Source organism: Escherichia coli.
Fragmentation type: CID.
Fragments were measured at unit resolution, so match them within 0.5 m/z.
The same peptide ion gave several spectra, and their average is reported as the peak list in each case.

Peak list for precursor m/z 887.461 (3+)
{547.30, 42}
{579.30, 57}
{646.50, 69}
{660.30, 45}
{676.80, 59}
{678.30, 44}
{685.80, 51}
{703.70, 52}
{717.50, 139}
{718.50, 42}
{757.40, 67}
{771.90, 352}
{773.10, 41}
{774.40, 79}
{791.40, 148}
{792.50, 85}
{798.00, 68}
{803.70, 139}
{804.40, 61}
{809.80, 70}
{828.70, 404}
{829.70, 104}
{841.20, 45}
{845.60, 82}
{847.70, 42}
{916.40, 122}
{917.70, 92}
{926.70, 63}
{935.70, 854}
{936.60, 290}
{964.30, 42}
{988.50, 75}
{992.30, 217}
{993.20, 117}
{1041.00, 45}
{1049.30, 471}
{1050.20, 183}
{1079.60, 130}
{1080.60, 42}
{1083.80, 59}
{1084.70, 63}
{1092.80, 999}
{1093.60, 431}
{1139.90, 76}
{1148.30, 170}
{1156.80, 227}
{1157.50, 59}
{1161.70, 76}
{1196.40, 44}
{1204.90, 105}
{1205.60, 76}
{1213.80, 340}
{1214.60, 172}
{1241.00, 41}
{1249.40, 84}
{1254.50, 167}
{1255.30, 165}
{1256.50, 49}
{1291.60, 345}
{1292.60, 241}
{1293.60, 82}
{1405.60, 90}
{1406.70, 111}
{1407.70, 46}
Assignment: YANQSNITIIHNPDYAQGLLTSVK (high, 99%)
Modifications: none
Elemental formula: C118H186N32O38
Backbone bonds with an ion: 16 of 23
From protein: Molybdenum cofactor cytidylyltransferase (mocA, Q46810)
Location: 61-84
Protein's organism: Escherichia coli
Order not fixed by the main ion series: T8-I9, P13-D14, G18-L19, L20-K24
Peak identities: 547.30 -> y5 | 717.50 -> y7 | 845.60 -> y8 | 916.40 -> y9 | 1079.60 -> y10 | 1291.60 -> y12 | 646.50 -> y12 2+ | 1405.60 -> y13 | 771.90 -> y14 2+ | 828.70 -> y15 2+ | 935.70 -> y17 2+ | 1049.30 -> y19 2+ | 1092.80 -> y20 2+ | 1156.80 -> y21 2+ | 1213.80 -> y22 2+ | 1249.40 -> y23 2+ | 678.30 -> b6 | 988.50 -> b9-NH3 | 791.40 -> b7 or b14 2+ | 718.50 -> y7 iso1 | 1080.60 -> y10 iso1 | 1292.60 -> y12 iso1